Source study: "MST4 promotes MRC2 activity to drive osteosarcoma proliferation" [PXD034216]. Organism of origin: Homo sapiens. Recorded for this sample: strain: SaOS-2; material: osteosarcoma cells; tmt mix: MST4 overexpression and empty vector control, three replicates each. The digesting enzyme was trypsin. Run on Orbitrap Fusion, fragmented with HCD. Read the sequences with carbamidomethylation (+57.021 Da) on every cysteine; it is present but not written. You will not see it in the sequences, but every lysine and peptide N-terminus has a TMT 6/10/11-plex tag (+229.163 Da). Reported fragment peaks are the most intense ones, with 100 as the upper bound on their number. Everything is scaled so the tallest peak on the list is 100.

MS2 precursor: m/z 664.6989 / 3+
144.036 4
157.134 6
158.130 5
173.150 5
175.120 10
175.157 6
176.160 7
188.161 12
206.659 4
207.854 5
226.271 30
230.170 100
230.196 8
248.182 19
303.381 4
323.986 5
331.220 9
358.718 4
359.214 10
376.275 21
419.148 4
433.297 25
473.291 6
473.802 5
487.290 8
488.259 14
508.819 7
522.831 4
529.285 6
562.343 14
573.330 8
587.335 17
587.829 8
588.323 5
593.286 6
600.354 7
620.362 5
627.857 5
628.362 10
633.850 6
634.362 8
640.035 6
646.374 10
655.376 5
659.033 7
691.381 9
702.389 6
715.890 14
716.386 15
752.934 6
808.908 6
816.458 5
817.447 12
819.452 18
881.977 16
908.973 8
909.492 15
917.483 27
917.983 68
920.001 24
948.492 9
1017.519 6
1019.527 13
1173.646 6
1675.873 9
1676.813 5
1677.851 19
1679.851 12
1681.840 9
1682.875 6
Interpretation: EEQKAEQEEGK
Confidence: very high, 99%
Other possibilities: none close
PTMs: only the fixed ones
Elemental formula: C76[13C]12H145N18[15N]3O30
Precursor mass error: -1.6 ppm
Intensity explained: 41%
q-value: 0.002
Taxon: Homo sapiens
Specificity: one end was not made by the enzyme
Annotated peaks: {"376.275": "y1", "433.297": "y2", "562.343": "y3", "691.381": "y4", "819.452": "y5", "948.492": "y6", "1019.527": "y7", "752.934": "y9(2+)", "817.447": "y10(2+)", "359.214": "b1", "488.259": "b2", "487.290": "b4(2+)", "1173.646": "b6", "587.335": "b6(2+)", "715.890": "b8(2+)", "808.908": "b10(2+)", "331.220": "a1", "588.323": "a3", "659.033": "p-NH3(3+)", "230.170": "intact tag", "716.386": "b8(2+) iso1"}